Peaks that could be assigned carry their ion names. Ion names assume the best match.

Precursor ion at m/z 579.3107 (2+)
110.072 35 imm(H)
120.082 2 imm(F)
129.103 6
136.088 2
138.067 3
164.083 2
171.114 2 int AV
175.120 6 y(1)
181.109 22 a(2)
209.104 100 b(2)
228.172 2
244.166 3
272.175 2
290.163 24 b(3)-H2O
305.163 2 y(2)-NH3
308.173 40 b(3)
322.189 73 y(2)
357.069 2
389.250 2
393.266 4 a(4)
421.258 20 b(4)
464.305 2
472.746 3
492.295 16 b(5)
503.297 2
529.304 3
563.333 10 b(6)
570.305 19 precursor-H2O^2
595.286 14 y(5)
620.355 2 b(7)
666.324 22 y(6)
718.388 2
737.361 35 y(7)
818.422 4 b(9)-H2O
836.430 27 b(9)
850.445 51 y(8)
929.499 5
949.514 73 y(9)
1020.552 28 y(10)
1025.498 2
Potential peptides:
1. HAVLAAGTDFR (prob. 0.99)
Modifications: none
Molecular formula: C51H80N16O15
Mass error: +6.9 ppm
Intensity explained: 94%
From protein: Pre-mRNA-processing factor 39 (PRPF39, Q86UA1)
Location: 194-204
Measured neutral mass: 1156.607 Da
Stretches of unproven order: T8-D9

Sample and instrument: Sample organism: Homo sapiens. MS/MS fragmentation: HCD.